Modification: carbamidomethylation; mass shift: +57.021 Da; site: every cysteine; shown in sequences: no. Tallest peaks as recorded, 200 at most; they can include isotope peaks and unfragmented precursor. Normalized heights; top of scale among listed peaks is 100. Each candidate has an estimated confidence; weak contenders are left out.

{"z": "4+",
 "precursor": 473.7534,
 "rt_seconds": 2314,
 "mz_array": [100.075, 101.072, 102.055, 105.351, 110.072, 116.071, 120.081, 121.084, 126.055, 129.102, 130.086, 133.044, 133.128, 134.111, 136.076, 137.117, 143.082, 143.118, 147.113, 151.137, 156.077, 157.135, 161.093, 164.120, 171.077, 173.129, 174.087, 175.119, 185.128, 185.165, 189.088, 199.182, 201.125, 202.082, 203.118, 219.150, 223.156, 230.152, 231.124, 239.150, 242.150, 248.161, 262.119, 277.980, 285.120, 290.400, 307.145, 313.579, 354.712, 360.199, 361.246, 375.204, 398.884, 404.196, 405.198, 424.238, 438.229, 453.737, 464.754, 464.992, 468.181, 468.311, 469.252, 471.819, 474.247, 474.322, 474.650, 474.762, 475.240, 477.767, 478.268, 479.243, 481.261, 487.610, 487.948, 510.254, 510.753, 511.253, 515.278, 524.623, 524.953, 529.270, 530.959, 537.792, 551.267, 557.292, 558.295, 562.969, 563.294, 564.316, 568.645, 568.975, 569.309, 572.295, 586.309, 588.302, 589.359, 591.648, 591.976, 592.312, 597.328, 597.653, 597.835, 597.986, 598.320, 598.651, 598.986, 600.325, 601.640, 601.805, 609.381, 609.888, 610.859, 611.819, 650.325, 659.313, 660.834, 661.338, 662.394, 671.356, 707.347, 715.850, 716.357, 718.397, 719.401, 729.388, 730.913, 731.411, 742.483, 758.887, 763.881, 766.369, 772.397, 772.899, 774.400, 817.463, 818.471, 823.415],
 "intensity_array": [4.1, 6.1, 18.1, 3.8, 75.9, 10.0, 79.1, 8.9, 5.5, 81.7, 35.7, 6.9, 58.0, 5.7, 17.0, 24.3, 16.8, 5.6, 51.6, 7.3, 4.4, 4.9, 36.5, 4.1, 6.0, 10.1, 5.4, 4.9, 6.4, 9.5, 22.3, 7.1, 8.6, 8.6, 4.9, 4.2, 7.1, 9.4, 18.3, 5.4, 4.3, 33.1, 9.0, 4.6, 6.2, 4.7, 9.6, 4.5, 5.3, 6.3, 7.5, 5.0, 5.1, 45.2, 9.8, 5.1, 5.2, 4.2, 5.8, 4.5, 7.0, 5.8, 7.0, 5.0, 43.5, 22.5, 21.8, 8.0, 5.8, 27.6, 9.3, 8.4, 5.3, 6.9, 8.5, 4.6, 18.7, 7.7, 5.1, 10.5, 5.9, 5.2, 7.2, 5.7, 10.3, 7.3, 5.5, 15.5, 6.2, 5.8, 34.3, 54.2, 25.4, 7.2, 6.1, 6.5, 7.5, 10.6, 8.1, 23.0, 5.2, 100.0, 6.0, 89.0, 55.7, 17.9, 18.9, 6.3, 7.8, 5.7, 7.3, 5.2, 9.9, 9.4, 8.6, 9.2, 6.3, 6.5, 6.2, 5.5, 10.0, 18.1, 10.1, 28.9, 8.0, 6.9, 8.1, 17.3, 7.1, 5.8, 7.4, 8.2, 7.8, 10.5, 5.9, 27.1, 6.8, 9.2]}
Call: TSNEHLQKHVEDLLTK 99%
Error: +2.4 ppm; Share of listed intensity explained: 48%; Source protein: Nucleoprotein TPR (TPR, P12270); Residues: 245-260; Species: Homo sapiens; Neutral mass: 1890.984 Da; Residues the ladder does not order: N3-E4, L6-K8, D12-L13
Assigned peaks: y1 at 147.113 | y2 at 248.161 | y3 at 361.246 | y5 at 589.359 | y6 at 718.397 | y7 at 817.463 | y8^2 at 477.767 | y11^2 at 662.394 | y12^2 at 730.913 | y12^3 at 487.610 | y14^3 at 568.645 | y15^3 at 597.653 | b2 at 189.088 | b5^2 at 285.120 | b13^2 at 766.369 | y1-H2O at 129.102 | y1-NH3 at 130.086 | y2-H2O at 230.152 | y2-NH3^2 at 116.071 | y10-NH3^2 at 597.328 | b2-H2O at 171.077 | b9-H2O^2 at 529.270 | a2 at 161.093 | p-H2O^4 at 469.252 | internal SNEH at 468.181 | immonium Q at 101.072 | immonium E at 102.055 | immonium H at 110.072 | y8^2 isotope at 478.268 | y12^3 isotope at 487.948 | y14^3 isotope at 568.975 | y14^3 2nd isotope at 569.309 | y15^3 isotope at 597.986 | y15^3 2nd isotope at 598.320 | y15^3 3rd isotope at 598.651 | y6 isotope at 719.401 | y7 isotope at 818.471

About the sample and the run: This one is from Homo sapiens. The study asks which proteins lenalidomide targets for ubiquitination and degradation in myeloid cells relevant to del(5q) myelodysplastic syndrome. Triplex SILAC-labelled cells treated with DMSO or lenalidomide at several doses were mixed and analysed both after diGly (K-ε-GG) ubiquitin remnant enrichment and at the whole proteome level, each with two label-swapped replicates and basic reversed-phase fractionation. Recorded for this sample: extract: whole proteome; method: triplex SILAC (light/medium/heavy), basic reversed-phase fractionation, Q Exactive; silac mix: light DMSO, medium lenalidomide 1 uM, heavy lenalidomide 10 uM; fraction: 09. The protease here was trypsin. Fragmentation method: HCD.